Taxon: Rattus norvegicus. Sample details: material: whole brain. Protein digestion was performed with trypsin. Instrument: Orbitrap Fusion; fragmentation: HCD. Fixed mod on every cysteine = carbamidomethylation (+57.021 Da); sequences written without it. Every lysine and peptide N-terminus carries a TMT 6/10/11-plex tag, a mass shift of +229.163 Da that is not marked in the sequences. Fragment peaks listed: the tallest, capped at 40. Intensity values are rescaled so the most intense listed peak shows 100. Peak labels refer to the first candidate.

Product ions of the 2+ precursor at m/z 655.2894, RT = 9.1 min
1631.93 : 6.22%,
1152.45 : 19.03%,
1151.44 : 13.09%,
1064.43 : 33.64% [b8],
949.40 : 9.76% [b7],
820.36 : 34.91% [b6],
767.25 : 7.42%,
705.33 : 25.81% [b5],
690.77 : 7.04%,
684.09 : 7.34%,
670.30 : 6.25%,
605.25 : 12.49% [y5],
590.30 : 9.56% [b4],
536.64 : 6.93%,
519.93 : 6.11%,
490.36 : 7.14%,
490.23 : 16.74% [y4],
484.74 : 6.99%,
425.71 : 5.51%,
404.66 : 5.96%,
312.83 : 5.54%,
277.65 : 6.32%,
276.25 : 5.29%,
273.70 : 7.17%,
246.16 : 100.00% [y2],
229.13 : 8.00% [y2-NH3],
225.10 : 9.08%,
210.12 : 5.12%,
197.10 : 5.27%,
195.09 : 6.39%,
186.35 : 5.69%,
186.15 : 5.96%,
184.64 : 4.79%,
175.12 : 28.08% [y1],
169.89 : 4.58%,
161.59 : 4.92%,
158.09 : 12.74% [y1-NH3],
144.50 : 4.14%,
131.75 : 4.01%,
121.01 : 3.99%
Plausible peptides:
* GSSEDDEDAR (prob. 99%)
Monoisotopic mass: 1308.5633 Da
Mass error: +0.8 ppm
Bonds covered: 6 of 9
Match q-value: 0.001
From protein: LEM domain nuclear envelope protein 2 (Lemd2, A0ABK0LKT7)
Residues: 127-136
Organism: Rattus norvegicus
Residues the ladder does not order: G1-E4